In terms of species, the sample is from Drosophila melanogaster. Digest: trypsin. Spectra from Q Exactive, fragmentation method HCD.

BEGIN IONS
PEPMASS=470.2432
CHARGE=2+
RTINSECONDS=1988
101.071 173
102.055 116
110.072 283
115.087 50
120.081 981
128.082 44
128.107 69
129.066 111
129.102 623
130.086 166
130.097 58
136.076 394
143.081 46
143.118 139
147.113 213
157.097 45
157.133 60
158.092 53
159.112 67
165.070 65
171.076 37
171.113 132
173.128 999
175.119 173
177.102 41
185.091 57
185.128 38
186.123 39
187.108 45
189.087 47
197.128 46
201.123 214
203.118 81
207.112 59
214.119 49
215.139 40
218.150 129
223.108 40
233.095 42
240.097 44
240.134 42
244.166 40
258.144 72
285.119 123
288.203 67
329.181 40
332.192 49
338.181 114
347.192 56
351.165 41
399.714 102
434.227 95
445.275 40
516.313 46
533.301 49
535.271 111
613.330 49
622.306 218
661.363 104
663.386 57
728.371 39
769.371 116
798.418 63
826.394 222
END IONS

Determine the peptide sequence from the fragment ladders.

A neutral mass of 938.472 Da follows from the precursor at m/z 470.2432 with charge 2+.

y fragments, read from the C-terminus, starting with one water and one proton (19.018):
y1 147.113: +128.095 = K
y2 218.150: +71.037 = A
y3 347.192: +129.042 = E
y4 434.227: +87.035 = S
y5 535.271: +101.044 = T
y6 622.306: +87.035 = S
y7 769.371: +147.065 = F
y8 826.394: +57.023 = G
From the last y ion to the intact peptide (MH+): 113.09 = L/I

Matched peptide: LGFSTSEAK. Calculated mass: 938.471 Da. Telling L from I takes more than these masses.

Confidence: 99%
Assigned peaks: imm(E) 102.06, imm(F) 120.08, y1-H2O 129.10, y1-NH3 130.09, a2 143.12, y1 147.11, b2 171.11, y2-NH3 201.12, y2 218.15, y3-H2O 329.18, y3 347.19, y4 434.23, y5 535.27, y6 622.31, y7 769.37, y8 826.39